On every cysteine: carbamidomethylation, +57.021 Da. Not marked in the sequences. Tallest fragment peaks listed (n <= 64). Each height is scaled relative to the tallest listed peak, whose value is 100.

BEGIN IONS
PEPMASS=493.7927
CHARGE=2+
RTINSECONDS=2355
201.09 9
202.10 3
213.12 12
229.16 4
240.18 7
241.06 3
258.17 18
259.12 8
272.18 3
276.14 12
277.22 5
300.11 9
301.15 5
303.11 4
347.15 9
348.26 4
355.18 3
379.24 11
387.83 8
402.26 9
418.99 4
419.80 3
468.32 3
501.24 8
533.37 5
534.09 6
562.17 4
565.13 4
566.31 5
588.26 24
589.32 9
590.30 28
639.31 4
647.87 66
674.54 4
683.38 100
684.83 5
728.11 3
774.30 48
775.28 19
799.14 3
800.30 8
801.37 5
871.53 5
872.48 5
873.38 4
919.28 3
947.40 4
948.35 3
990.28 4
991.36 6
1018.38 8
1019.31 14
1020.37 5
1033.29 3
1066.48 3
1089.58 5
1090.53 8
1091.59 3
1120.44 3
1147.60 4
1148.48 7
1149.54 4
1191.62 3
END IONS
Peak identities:
b2: 213.12
y2: 303.11
y6++: 387.83
y3: 402.26
b4-H2O: 468.32
y4: 501.24
y5: 588.26
y5 isotope: 589.32
y6: 774.30
y6 isotope: 775.28
Top candidate: LVWSVVQR (very high)
Mods: none
Molecular formula: C46H75N13O11
Explained intensity: 23%
Species: Bacillus subtilis
Neutral mass: 985.571 Da
Stretches of unproven order: L1-V2, Q7-R8

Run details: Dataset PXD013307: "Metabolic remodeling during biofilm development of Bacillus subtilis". Sample species: Bacillus subtilis subsp. subtilis NCIB 3610 = ATCC 6051 = DSM 10. The sample: strain: NCIB 3610; material: pellicle biofilm cells; time: 32 h. Proteolysis: trypsin. Acquired with HCD fragmentation. The fragment scans are low resolution (about ±0.5 m/z).